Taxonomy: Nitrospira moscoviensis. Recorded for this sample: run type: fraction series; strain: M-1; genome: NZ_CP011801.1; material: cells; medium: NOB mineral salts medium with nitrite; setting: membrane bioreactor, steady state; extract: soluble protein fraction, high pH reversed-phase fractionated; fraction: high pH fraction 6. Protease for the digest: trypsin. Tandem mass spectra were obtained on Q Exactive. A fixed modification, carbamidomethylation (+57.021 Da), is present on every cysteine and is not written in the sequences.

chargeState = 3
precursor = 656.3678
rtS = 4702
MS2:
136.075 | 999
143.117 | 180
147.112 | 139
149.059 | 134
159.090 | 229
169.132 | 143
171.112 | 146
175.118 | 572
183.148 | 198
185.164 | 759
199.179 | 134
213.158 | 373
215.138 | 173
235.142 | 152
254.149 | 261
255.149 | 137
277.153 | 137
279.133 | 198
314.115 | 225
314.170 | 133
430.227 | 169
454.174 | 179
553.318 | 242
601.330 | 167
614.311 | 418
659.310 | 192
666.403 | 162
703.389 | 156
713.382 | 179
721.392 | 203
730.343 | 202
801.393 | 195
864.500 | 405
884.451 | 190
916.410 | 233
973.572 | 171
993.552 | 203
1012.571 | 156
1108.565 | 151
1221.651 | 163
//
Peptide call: LVGTLYVLDEPTIGLHAR (90%)
Mods: none; Molecular formula: C90H147N23O26; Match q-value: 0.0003; Taxon: Nitrospira moscoviensis; Order taken from the database: L1-V2, G3-V7, P11-T12, G14-A17
Fragment assignments:
mz,ion
136.075,Y immonium
143.117,internal IG-CO
171.112,internal IG
175.118,y1+
185.164,a2+
213.158,b2+
215.138,internal TL
277.153,internal LY
553.318,y5+
666.403,y6+
864.500,y8+
993.552,y9+
1108.565,y10+
1221.651,y11+